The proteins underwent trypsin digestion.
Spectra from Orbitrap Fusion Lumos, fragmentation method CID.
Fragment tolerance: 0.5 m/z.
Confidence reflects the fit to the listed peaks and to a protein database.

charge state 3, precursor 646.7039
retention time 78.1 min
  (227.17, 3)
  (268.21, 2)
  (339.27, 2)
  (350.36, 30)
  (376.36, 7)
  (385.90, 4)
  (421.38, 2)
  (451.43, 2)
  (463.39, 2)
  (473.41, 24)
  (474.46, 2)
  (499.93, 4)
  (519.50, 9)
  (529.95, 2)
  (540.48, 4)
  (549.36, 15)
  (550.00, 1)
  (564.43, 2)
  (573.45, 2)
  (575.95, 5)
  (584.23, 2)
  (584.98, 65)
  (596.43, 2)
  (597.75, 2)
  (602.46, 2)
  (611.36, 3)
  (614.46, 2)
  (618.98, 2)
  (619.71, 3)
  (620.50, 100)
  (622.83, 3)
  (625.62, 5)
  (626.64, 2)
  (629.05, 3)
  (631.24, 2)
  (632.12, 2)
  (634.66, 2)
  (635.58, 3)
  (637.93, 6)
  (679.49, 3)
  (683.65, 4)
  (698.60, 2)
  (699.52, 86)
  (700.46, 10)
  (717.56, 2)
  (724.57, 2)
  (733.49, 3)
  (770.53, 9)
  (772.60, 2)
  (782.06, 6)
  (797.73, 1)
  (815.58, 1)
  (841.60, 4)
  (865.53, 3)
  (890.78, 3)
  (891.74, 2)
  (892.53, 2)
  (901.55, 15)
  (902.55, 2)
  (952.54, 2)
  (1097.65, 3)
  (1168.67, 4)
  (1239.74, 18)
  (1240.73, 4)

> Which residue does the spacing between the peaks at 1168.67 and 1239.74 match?
Peak-to-peak difference 71.07; matches alanine (A), residue mass 71.04.

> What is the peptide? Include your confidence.
[TMT6plex]-TLAQEEPVAAPEPK[TMT6plex]
Estimated probability: 99%

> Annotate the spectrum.
350.36 → y4(2+)
376.36 → y1
385.90 → y5(2+)
421.38 → y6(2+)
473.41 → y2
474.46 → y2 isotope
499.93 → b7(2+)
519.50 → y8(2+)
540.48 → b8-18(2+)
549.36 → b8(2+)
584.98 → b9(2+)
602.46 → y3
611.36 → b10-18(2+)
620.50 → b10(2+)
699.52 → y4
700.46 → y4 isotope
724.57 → b12-18(2+)
733.49 → b12(2+)
770.53 → y5
782.06 → b13(2+)
841.60 → y6
901.55 → b6
902.55 → b6 isotope
1097.65 → b8
1168.67 → b9
1239.74 → b10
1240.73 → b10 isotope

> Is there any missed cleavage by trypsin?
Zero missed sites.

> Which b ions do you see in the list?
b6, b7, b8, b9, b10, b12 and b13.

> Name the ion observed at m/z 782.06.
Ion: b13(2+). m/z: 782.06. Corresponds to the first 13 residues (TLAQEEPVAAPEP), charge 2+.

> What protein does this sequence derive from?
Serine/arginine repetitive matrix protein 1 (SRRM1, Q8IYB3), residues 856 to 869.